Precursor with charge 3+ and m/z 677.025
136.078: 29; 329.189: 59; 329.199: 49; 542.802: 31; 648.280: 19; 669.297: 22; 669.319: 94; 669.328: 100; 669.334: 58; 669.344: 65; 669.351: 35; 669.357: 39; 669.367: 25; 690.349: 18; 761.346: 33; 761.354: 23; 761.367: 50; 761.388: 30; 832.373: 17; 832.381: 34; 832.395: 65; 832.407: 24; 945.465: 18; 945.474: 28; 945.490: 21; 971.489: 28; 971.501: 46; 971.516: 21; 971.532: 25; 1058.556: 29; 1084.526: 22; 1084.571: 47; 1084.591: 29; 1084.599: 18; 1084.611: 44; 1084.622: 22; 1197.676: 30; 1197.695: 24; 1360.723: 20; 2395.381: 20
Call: APFM(ox)ANIPLLLYPQDGPR
Confidence: 90%
Close rivals: -
Chemical formula: C94H145N23O25S
Theoretical neutral mass: 2028.0503 Da
Explained intensity: 33%
Cleavages seen: 7 of 17
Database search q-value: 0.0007
Source protein: Prosaposin (PSAP, P07602)
Position in protein: 169-186
Organism: Homo sapiens
Precursor neutral mass: 2028.053 Da
Residues the ladder does not order: A1-N6, P8-L9, P13-D15, G16-R18
Marked peaks: {"329.189": "y(3)", "669.334": "y(6)", "832.395": "y(7)", "945.474": "y(8)", "1058.556": "y(9)", "648.280": "b(6)", "761.367": "b(7)", "971.501": "b(9)", "1084.591": "b(10)", "1197.676": "b(11)", "1360.723": "b(12)", "136.078": "imm. Y"}

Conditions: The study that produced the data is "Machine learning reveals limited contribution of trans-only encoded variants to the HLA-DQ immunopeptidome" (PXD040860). Sample species: Homo sapiens. Sample details: run type: fraction series; strain: IHW09013; material: HLA-homozygous B lymphoblastoid cells; medium: RPMI with 15% fetal bovine serum and sodium pyruvate; extract: HLA-DQ-bound peptides (SPVL3 antibody affinity eluate); fraction: RP-HPLC fraction 27. Undigested sample; no protease applied. For these measurements the instrument was TripleTOF 5600.